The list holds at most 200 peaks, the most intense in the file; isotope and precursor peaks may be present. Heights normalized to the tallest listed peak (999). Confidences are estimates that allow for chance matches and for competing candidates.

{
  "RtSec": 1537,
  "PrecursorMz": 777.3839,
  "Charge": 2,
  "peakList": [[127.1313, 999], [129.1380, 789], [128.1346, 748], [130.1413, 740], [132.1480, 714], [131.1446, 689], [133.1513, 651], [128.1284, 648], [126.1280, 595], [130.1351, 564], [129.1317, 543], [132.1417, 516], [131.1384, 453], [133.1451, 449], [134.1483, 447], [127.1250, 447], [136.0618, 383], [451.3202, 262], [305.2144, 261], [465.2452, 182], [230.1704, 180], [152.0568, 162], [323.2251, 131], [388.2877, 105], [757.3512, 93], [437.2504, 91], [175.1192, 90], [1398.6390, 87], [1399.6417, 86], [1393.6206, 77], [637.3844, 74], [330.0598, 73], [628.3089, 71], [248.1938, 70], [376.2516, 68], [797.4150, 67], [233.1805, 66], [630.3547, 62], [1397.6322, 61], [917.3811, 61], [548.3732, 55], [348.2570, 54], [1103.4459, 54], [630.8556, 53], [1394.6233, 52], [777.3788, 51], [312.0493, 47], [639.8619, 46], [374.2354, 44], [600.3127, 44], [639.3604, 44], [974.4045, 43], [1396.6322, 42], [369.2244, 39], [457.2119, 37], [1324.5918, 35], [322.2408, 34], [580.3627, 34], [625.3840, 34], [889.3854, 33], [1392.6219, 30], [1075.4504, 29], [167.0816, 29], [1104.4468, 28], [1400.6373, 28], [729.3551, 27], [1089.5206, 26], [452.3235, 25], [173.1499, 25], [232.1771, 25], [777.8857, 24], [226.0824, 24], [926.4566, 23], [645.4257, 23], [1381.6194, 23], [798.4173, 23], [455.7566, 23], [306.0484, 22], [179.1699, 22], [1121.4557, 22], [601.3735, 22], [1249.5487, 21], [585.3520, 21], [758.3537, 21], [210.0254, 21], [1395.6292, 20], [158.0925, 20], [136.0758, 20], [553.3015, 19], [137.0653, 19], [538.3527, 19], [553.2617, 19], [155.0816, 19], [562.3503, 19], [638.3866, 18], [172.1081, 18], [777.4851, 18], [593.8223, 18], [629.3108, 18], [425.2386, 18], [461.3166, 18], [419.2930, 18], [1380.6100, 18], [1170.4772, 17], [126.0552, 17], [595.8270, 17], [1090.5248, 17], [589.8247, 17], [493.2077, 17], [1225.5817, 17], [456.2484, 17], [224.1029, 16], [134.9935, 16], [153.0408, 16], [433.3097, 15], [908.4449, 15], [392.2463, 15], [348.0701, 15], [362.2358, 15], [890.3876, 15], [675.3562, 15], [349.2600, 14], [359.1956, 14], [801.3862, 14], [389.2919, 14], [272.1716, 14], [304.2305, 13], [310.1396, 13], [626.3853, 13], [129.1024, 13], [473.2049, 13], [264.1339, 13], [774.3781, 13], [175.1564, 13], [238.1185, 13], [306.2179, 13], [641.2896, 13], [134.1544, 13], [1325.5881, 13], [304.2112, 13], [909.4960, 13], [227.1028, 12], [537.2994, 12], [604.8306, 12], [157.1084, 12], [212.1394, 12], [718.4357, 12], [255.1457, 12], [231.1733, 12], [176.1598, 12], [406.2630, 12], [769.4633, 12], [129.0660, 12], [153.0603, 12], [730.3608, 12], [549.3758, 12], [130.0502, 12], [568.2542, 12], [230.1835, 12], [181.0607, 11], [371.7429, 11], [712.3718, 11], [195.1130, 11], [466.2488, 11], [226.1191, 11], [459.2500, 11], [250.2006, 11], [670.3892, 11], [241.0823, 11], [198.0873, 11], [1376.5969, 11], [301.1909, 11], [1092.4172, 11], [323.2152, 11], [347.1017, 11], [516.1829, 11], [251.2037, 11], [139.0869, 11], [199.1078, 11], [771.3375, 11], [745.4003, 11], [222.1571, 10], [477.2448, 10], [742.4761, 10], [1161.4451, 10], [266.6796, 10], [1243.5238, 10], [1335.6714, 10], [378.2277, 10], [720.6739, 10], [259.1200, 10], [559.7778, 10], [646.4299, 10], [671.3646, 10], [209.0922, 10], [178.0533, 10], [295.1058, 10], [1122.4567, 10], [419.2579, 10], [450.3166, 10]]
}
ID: [TMTpro]-C[Carbamidomethyl]YEC[Carbamidomethyl]GEK[TMTpro]
Match probability: 99%
Modified residues: a TMTpro tag on the N-terminus, carbamidomethylation on C1, carbamidomethylation on C4 and a TMTpro tag on K7; Elemental formula: C53[13C]14H106N12[15N]4O21S2; Precursor error: +1.4 ppm; Cleavages seen: 6 of 6; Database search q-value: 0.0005
Peaks accounted for: reporter ion at 126.1280, reporter ion at 127.1250, reporter ion at 127.1313, reporter ion at 128.1284, reporter ion at 128.1346, reporter ion at 129.1317, reporter ion at 129.1380, reporter ion at 130.1351, reporter ion at 130.1413, reporter ion at 131.1384, reporter ion at 131.1446, reporter ion at 132.1417, reporter ion at 132.1480, reporter ion at 133.1451, reporter ion at 133.1513, reporter ion at 134.1483, reporter ion at 134.1544, imm Y at 136.0758, tag ion at 305.2144, tag ion iso1 at 306.2179, internal EC[Carbamidomethyl]G at 347.1017, y1-H2O at 433.3097, a1 at 437.2504, y1 at 451.3202, y1 iso1 at 452.3235, b1 at 465.2452, b1 iso1 at 466.2488, y2-H2O at 562.3503, y2 at 580.3627, a2 at 600.3127, b2 at 628.3089, b2 iso1 at 629.3108, y3 at 637.3844, y3 iso1 at 638.3866, a3 at 729.3551, a3 iso1 at 730.3608, b3 at 757.3512, b3 iso1 at 758.3537, precursor++ at 777.3788, precursor++ iso1 at 777.8857, y4 at 797.4150, y4 iso1 at 798.4173, a4 at 889.3854, a4 iso1 at 890.3876, y5-H2O at 908.4449, b4 at 917.3811, y5 at 926.4566, b5 at 974.4045, a6 at 1075.4504, y6 at 1089.5206, y6 iso1 at 1090.5248, b6 at 1103.4459, b6 iso1 at 1104.4468

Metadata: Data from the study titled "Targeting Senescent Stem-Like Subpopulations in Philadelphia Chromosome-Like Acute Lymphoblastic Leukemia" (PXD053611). Biological source: Mus musculus. Conditions of this sample: run type: fraction series; material: leukemia cells from xenograft; health: CRLF2-rearranged Ph-like B-cell acute lymphoblastic leukemia; treatment: ruxolitinib in vivo; extract: TiO2 phosphopeptide enrichment; mixed channels: ruxolitinib 0, 3, 7, 28, 56 days in two xenograft models; fraction: 15. enzyme=trypsin. MS2 spectra: HCD, acquired on Q Exactive HF.